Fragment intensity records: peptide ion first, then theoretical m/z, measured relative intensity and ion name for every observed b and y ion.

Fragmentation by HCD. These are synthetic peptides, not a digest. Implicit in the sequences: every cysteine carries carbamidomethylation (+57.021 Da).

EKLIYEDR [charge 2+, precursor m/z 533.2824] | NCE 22
(891.45 4.1) = b7
(808.42 100.0) = y6
(776.42 3.8) = b6
(695.34 62.8) = y5
(647.38 1.4) = b5
(582.25 76.9) = y4
(484.31 18.7) = b4
(468.76 15.5) = y7^2
(419.19 10.9) = y3
(371.23 32.3) = b3
(290.15 13.2) = y2
(258.14 17.9) = b2
(175.12 8.4) = y1

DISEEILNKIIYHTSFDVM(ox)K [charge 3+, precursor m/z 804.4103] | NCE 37
(1611.82 3.2) = y13
(1497.78 4.0) = y12
(1431.77 4.9) = b12
(1369.68 7.1) = y11
(1268.71 8.8) = b11
(1256.60 17.5) = y10
(1155.63 15.3) = b10
(1143.51 20.8) = y9
(1092.06 4.7) = y18^2
(1048.54 3.2) = y17^2
(1042.54 7.6) = b9
(1010.01 6.1) = b17^2
(984.02 3.0) = y16^2
(980.45 22.0) = y8
(952.49 5.5) = b16^2
(919.50 2.6) = y15^2
(914.45 4.7) = b8
(878.96 2.9) = b15^2
(862.96 5.7) = y14^2
(843.39 27.9) = y7
(806.41 6.2) = y13^2
(800.40 8.8) = b7
(749.39 5.8) = y12^2
(742.34 21.5) = y6
(716.39 2.3) = b12^2
(687.32 34.4) = b6
(685.34 4.5) = y11^2
(655.31 10.5) = y5
(628.80 1.8) = y10^2
(574.24 39.1) = b5
(521.77 2.5) = b9^2
(508.24 11.7) = y4
(490.73 10.7) = y8^2
(445.19 12.9) = b4
(393.22 35.9) = y3
(316.15 34.9) = b3
(294.15 67.8) = y2
(229.12 100.0) = b2
(147.11 28.2) = y1

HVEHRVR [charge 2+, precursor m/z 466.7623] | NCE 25
(795.46 23.6) = y6
(758.41 37.4) = b6
(696.39 100.0) = y5
(659.34 19.3) = b5
(567.35 95.5) = y4
(398.23 42.3) = y6^2
(366.18 54.3) = b3
(348.70 16.8) = y5^2
(284.18 14.6) = y4^2
(274.19 7.1) = y2
(237.13 77.2) = b2
(175.12 68.6) = y1

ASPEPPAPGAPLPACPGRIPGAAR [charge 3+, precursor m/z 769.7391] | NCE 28
(1075.07 3.7) = y22^2
(1026.54 5.7) = y21^2
(962.02 100.0) = y20^2
(913.50 46.9) = y19^2
(864.97 9.3) = y18^2
(829.45 77.7) = y17^2
(780.92 4.9) = y16^2
(752.41 3.3) = y15^2
(716.90 14.9) = y14^2
(650.31 10.4) = b7
(611.83 1.8) = y12^2
(584.35 0.9) = y6
(579.28 1.4) = b6
(482.22 4.8) = b5
(471.27 1.3) = y5
(385.17 13.6) = b4
(256.13 4.6) = b3
(175.12 2.8) = y1
(159.08 1.3) = b2

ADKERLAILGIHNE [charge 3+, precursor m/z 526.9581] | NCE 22
(1180.70 2.6) = b11
(897.52 13.5) = b8
(866.47 3.5) = y8
(795.44 15.3) = y7
(784.43 9.4) = b7
(754.41 3.8) = y13^2
(716.41 9.1) = b13^2
(696.90 29.0) = y12^2
(682.35 52.7) = y6
(659.39 53.2) = b12^2
(632.85 30.5) = y11^2
(590.86 11.6) = b11^2
(569.27 86.4) = y5
(568.33 5.6) = y10^2
(534.31 17.1) = b10^2
(505.80 100.0) = b9^2
(449.26 96.7) = b8^2
(399.16 14.1) = y3
(398.22 7.2) = y7^2
(392.72 44.0) = b7^2
(357.20 8.9) = b6^2
(341.68 21.9) = y6^2
(315.17 2.3) = b3
(300.66 2.1) = b5^2
(262.10 38.3) = y2
(187.07 14.9) = b2
(148.06 14.4) = y1

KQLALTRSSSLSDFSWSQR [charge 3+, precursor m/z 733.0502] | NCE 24
(1035.02 73.4) = y18^2
(970.99 100.0) = y17^2
(914.45 33.7) = y16^2
(878.93 14.0) = y15^2
(822.39 5.9) = y14^2
(811.43 9.9) = b15^2
(810.39 13.7) = y6
(767.91 7.1) = b14^2
(694.38 19.0) = b13^2
(663.32 10.4) = y5
(636.87 5.7) = b12^2
(593.35 8.9) = b11^2
(576.29 6.4) = y4
(441.28 3.6) = b4
(370.24 5.1) = b3
(303.18 4.0) = y2
(257.16 6.3) = b2
(175.12 14.6) = y1

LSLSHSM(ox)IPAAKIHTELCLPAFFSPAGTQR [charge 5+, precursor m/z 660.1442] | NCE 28
(1217.63 4.6) = b22^2
(1206.63 3.5) = y22^2
(1144.10 10.8) = b21^2
(1122.58 4.3) = y20^2
(1108.58 4.6) = b20^2
(1060.06 32.0) = b19^2
(1010.51 5.1) = y9
(1003.51 10.7) = b18^2
(923.50 10.4) = b17^2
(891.46 6.8) = y24^3
(885.45 21.2) = b8
(866.96 6.2) = b16^2
(863.44 16.4) = y8
(842.45 6.0) = y23^3
(772.37 9.1) = b7
(763.07 11.3) = b21^3
(739.39 14.5) = b20^3
(726.36 4.6) = y13^2
(716.37 40.9) = y7
(707.04 18.3) = b19^3
(669.34 23.1) = b18^3
(646.34 6.7) = y12^2
(629.34 100.0) = y6
(626.84 4.3) = b12^2
(625.33 4.1) = b6
(616.00 3.9) = b17^3
(578.31 3.7) = b16^3
(532.28 29.5) = y5
(527.27 3.3) = b10^2
(491.75 5.2) = b9^2
(461.25 24.5) = y4
(443.23 5.0) = b8^2
(432.22 3.4) = y8^2
(386.69 3.3) = b7^2
(358.69 10.0) = y7^2
(315.17 64.2) = y6^2
(201.12 19.7) = b2
(175.12 13.6) = y1

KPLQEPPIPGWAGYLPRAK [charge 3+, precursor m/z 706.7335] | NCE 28
(1314.72 2.2) = b12
(1243.68 3.4) = b11
(1215.66 25.6) = y11
(1118.61 10.4) = y10
(1061.59 6.4) = y9
(1057.60 17.5) = b10
(995.55 3.8) = y18^2
(903.53 100.0) = b8
(875.51 43.8) = y8
(824.45 2.1) = b15^2
(804.47 62.3) = y7
(767.91 3.8) = b14^2
(761.93 10.6) = y14^2
(747.45 11.4) = y6
(693.39 9.1) = b6
(686.37 5.4) = b13^2
(657.86 11.0) = b12^2
(622.35 7.0) = b11^2
(608.34 98.0) = y11^2
(596.34 9.8) = b5
(584.39 9.7) = y5
(531.30 8.3) = y9^2
(529.31 1.8) = b10^2
(500.79 1.7) = b9^2
(471.30 17.5) = y4
(467.30 1.7) = b4
(452.27 3.7) = b8^2
(438.26 7.8) = y8^2
(402.74 4.2) = y7^2
(395.73 10.3) = b7^2
(347.20 12.3) = b6^2
(226.15 2.4) = b2
(147.11 3.8) = y1

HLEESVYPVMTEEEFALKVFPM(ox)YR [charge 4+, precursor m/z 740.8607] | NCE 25
(1054.52 17.3) = b9
(1052.02 69.0) = y17^2
(1003.49 18.7) = y16^2
(956.50 5.9) = y7
(955.45 15.6) = b8
(953.96 64.3) = y15^2
(888.44 56.4) = y14^2
(858.40 87.7) = b7
(837.91 25.5) = y13^2
(828.41 10.0) = y6
(773.39 9.4) = y12^2
(756.04 23.2) = y18^3
(729.34 9.2) = y5
(708.87 7.2) = y11^2
(701.68 100.0) = y17^3
(695.34 83.0) = b6
(669.33 3.9) = y16^3
(644.35 5.1) = y10^2
(636.31 6.3) = y15^3
(596.27 6.7) = b5
(593.28 2.8) = b10^2
(582.27 9.7) = y4
(570.82 2.8) = y9^2
(527.76 7.9) = b9^2
(509.24 3.2) = b4
(478.23 20.5) = b8^2
(429.70 12.1) = b7^2
(348.17 5.1) = b6^2
(251.15 2.4) = b2
(243.11 4.1) = y3^2
(175.12 1.9) = y1

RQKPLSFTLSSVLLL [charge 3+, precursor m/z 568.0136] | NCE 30
(1344.76 5.4) = b12
(1071.63 4.7) = b9
(958.55 3.2) = b8
(857.50 3.8) = b7
(785.97 6.7) = b14^2
(729.43 58.3) = b13^2
(710.43 18.5) = b6
(672.89 100.0) = b12^2
(623.35 80.4) = b11^2
(579.84 15.3) = b10^2
(536.32 17.7) = b9^2
(479.78 7.9) = b8^2
(413.26 9.2) = b3
(358.27 4.0) = y3
(285.17 13.8) = b2
(245.19 85.1) = y2
(132.10 49.4) = y1

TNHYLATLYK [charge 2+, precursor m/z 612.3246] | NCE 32
(1122.59 0.7) = y9
(1077.54 2.6) = b9
(1008.55 16.6) = y8
(914.47 6.5) = b8
(871.49 50.0) = y7
(801.39 13.9) = b7
(708.43 37.2) = y6
(700.34 11.8) = b6
(629.30 13.0) = b5
(595.34 21.4) = y5
(561.80 14.8) = y9^2
(524.31 14.0) = y4
(516.22 22.6) = b4
(504.78 100.0) = y8^2
(457.74 0.7) = b8^2
(423.26 13.3) = y3
(401.20 1.3) = b7^2
(353.16 55.5) = b3
(310.18 68.7) = y2
(216.10 11.5) = b2
(147.11 53.0) = y1